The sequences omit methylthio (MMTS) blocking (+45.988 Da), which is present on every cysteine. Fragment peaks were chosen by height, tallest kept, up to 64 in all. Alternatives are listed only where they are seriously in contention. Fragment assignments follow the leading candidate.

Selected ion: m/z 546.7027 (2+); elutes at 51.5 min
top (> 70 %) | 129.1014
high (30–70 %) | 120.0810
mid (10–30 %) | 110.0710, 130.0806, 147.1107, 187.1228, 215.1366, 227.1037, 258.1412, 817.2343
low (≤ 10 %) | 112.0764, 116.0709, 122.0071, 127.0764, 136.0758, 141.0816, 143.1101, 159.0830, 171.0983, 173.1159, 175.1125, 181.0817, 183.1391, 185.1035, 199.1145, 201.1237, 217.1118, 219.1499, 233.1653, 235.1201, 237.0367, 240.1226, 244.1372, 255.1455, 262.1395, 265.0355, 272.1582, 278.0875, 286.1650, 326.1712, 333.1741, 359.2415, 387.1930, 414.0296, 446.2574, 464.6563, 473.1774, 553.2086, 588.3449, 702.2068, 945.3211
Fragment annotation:
mz,ion
147.1107,y1 +K
553.2086,y4 +CQE
702.2068,y5 +C
945.3211,y7 +KD
473.1774,y7²⁺
817.2343,b6
129.1014,y1-H2O
258.1412,y2-H2O
387.1930,y3-NH3
464.6563,y7-NH3²⁺
120.0810,immonium F
Best hit: FKDCCQEK
Estimated probability: 99%
Mods: only the fixed ones; Chemical formula: C43H69N11O14S4; Monoisotopic mass: 1091.3908 Da; Precursor mass error: +0.0 ppm; Matched intensity: 48%; Cleavages seen: 5 of 7; Neutral mass: 1091.391 Da; Order not fixed by the main ion series: K2-D3, C5-Q6

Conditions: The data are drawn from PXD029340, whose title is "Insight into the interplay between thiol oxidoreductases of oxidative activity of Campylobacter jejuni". Species of origin: Campylobacter jejuni subsp. jejuni 81116. Sample conditions: strain: 81116; genome: CP000814; material: cells; extract: periplasmic proteins (osmotic shock, TCA precipitation); medium: BHI with 5% fetal bovine serum; time: 16-18 h; setting: microaerobic, 37 °C. Proteins were proteolysed with trypsin. MS used: Q Exactive.